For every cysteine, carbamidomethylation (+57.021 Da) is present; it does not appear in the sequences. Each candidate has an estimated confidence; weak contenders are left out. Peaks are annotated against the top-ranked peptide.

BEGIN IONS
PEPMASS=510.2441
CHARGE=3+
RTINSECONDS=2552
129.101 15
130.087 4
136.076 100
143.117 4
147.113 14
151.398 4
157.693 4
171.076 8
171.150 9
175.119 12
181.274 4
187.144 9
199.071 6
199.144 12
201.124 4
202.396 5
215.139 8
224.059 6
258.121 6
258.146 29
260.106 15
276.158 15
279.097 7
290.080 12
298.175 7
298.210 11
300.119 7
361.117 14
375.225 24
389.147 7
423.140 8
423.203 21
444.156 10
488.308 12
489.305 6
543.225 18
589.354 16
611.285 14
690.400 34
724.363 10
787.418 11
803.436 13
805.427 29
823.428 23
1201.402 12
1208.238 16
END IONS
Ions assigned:
147.113	y1 +K
276.158	y2 +E
375.225	y3 +V
488.308	y4 +L
589.354	y5 +T
690.400	y6 +T
805.427	y7 +D
260.106	b2 +VC
389.147	b3 +E
129.101	y1-H2O
130.087	y1-NH3
258.146	y2-H2O
787.418	y7-H2O
543.225	b5-H2O
187.144	internal TL-CO
215.139	internal TL
279.097	internal YD
290.080	internal CE
361.117	internal CEA
136.076	imm. Y
Candidates: {"VCEATYDTTLVEK": 0.99}
Modifications: only the fixed ones | Chemical formula: C65H105N15O25S | Theoretical neutral mass: 1527.7127 Da | Intensity explained: 62% | Bonds covered: 9 of 12 | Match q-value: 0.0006 | Protein match: Protein tyrosine phosphatase type IVA 1 (PTP4A1, Q93096) | Position in protein: 48-60 | Measured neutral mass: 1527.710 Da

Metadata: Species listed for the study: Homo sapiens and Mus musculus. Digest: trypsin. Tandem mass spectra were obtained on Q Exactive.